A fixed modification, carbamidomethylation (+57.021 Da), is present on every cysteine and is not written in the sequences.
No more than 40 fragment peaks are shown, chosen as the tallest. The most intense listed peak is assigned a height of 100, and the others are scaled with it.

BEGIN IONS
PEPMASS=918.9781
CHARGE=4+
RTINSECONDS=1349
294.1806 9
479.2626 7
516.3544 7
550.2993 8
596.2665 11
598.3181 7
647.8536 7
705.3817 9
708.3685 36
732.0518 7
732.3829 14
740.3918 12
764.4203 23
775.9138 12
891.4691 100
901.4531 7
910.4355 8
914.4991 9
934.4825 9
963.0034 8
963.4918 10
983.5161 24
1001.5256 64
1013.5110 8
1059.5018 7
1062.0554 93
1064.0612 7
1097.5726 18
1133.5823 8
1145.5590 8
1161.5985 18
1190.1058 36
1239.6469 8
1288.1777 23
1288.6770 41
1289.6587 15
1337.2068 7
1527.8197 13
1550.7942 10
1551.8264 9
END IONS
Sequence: ASTAGKPSLTSPPVGGAAPTGPQDPAARQELMDQLKK
Posterior probability: 0.90
Monoisotopic mass: 3671.8941 Da
Mass error: -2.9 ppm
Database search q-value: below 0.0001
Organism: Myxococcus xanthus
Precursor neutral mass: 3671.883 Da
Residues the ladder does not order: A1-T10, G16-A17, P22-D24, P25-D33, Q34-L35
Annotated peaks:
int. PPV: 294.18
int. PPVGGA: 479.26
y4: 516.35
int. PTGPQD: 596.27
b13 2+: 598.32
b14 2+: 647.85
y19 3+: 708.37
y20 3+: 732.05
y20 3+ iso1: 732.38
b17 2+: 740.39
y13 2+: 764.42
b18 2+: 775.91
y26 3+: 891.47
b10: 914.50
y16 2+: 934.48
y17 2+: 963.00
b11-H2O: 983.52
b11: 1001.53
y18 2+: 1013.51
y19 2+: 1062.06
y20 2+: 1097.57
b35 3+: 1133.58
y22 2+: 1161.60
y23 2+: 1190.11
y24 2+: 1239.65
y25 2+: 1288.18
y25 2+ iso1: 1288.68
y13: 1527.82
b18: 1550.79

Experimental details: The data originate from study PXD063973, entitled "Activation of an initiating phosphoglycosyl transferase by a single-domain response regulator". The sample analysed here came from Myxococcus xanthus DK 1622. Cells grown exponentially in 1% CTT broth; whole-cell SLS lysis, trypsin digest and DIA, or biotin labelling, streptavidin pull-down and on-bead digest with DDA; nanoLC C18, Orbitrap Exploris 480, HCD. The sample: strain: DK1622 background; material: cells. Digestion: trypsin. Acquired on Orbitrap Exploris 480 with HCD.